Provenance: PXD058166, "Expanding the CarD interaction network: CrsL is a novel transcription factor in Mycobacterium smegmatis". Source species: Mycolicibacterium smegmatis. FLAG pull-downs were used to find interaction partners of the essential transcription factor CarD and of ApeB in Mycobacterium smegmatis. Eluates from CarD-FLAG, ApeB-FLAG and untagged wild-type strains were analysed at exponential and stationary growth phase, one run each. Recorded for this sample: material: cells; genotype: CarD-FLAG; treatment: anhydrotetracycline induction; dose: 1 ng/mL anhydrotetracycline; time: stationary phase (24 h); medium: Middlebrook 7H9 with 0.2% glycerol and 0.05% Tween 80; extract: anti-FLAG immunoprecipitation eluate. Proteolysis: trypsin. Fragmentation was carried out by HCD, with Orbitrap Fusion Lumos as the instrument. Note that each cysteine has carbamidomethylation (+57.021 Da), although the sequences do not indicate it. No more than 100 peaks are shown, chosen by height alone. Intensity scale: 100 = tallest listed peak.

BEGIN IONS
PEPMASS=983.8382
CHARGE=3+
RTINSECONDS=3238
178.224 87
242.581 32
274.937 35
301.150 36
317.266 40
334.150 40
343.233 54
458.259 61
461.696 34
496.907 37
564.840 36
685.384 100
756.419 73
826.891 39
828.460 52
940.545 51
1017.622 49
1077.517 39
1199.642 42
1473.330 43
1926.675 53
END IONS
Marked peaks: 343.233 [y3 +PVK], 458.259 [y4 +D], 685.384 [y7 +GVA], 756.419 [y8 +A], 940.545 [y10 +LA], 301.150 [b3 +VSN], 826.891 [b17++]
Best hit: VSNLPAGHGLNAATGEYEDLLAAGVADPVK, toss-up, 60%